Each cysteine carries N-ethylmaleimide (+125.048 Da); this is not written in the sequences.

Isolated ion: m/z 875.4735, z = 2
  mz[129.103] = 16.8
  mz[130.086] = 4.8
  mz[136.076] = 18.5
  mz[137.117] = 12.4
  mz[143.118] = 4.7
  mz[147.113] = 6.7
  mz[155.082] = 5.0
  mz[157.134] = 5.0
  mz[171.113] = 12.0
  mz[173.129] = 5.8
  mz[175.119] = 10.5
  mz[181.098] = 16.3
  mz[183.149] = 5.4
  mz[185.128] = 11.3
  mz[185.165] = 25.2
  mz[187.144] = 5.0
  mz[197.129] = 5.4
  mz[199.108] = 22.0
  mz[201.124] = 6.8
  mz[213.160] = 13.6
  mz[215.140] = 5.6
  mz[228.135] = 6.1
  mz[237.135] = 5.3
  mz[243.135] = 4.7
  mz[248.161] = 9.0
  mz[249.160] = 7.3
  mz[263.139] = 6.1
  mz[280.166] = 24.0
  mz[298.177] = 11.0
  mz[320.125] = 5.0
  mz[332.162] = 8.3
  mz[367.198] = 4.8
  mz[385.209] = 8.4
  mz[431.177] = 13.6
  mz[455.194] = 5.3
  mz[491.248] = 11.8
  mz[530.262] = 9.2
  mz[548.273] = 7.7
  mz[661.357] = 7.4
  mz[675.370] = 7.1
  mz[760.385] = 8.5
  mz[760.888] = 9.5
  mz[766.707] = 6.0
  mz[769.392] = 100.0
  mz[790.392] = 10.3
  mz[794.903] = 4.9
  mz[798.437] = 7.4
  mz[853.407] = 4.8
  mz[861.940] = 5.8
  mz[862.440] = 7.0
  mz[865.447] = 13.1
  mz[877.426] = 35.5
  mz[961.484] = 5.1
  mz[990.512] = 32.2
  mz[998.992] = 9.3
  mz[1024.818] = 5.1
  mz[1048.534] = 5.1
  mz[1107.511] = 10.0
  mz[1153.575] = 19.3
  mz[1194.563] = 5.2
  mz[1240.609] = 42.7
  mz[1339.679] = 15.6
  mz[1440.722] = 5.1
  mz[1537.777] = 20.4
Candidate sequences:
- LVPTVSYISDAINQ[Deamidated]TK	0.70
- LVPTVSYISDAIN[Deamidated]QTK	0.30
These differ only in where the modification sits.
From protein: Acyl-coenzyme A oxidase 1 (Acox1, Q7KML2)
Residues: 461-476
Labelled peaks (first sequence): 129.103 -> y1-H2O | 130.086 -> y1-NH3 | 136.076 -> Y immonium | 147.113 -> y1 | 157.134 -> int(AI-CO) | 171.113 -> int(PT-CO) | 173.129 -> int(TV-CO) | 181.098 -> int(PT-H2O) | 185.128 -> int(AI) | 185.165 -> a2 | 197.129 -> int(VP) | 199.108 -> int(PT) | 201.124 -> int(TV) | 213.160 -> b2 | 228.135 -> int(IN) | 248.161 -> y2 | 280.166 -> int(VPT-H2O) | 298.177 -> int(VPT) | 385.209 -> int(PTVS) | 491.248 -> y4 | 548.273 -> int(PTVSY) | 661.357 -> int(PTVSYI) | 675.370 -> y6 | 760.385 -> y14-H2O^2 | 760.888 -> y14-H2O^2+i | 769.392 -> y14^2 | 790.392 -> y7 | 877.426 -> y8 | 990.512 -> y9 | 1153.575 -> y10 | 1240.609 -> y11 | 1339.679 -> y12 | 1440.722 -> y13 | 1537.777 -> y14

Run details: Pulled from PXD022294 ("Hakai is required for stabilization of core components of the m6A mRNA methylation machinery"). The sample analysed here came from Drosophila melanogaster. The sample: strain: S2R+; material: cells; silac mix: Hakai knockdown (heavy) vs lacZ control knockdown (light), forward. The enzyme used for digestion was trypsin. Precursors were fragmented using HCD; instrument: Q Exactive Plus.